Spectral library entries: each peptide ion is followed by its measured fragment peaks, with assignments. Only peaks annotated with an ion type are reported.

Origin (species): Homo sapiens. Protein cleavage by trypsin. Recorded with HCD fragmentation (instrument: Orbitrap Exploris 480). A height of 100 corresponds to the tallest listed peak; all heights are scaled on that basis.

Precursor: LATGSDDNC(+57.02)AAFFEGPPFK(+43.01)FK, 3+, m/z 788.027
120.080	100	F immonium
127.086	8	int. GP-CO
129.102	3	y1-H2O
130.086	3	y1-NH3
147.112	6	y1
155.081	3	int. GP
157.133	5	a2
185.127	7	b2
249.123	4	int. FE-CO
267.148	8	int. FF-CO
277.118	10	int. FE
294.178	7	y2
295.142	6	int. FF
334.138	6	int. FEG
403.730	14	y6(2+)
424.187	3	int. FFE
432.240	4	y7(2+)
465.280	3	y3
570.302	3	y9(2+)
692.370	3	y5-NH3
709.401	14	y5
806.452	31	y6
846.450	6	y7-NH3
863.474	39	y7
934.355	6	b9
974.510	3	y8-H2O
975.499	5	y8-NH3
987.389	4	b10-H2O
992.516	16	y8
1005.387	6	b10
1058.415	12	b11-H2O
1076.425	20	b11
1122.557	3	y9-NH3
1139.589	13	y9
1205.478	7	b12-H2O
1223.500	9	b12
1286.649	10	y10
1357.692	3	y11
Confidence: high, 90%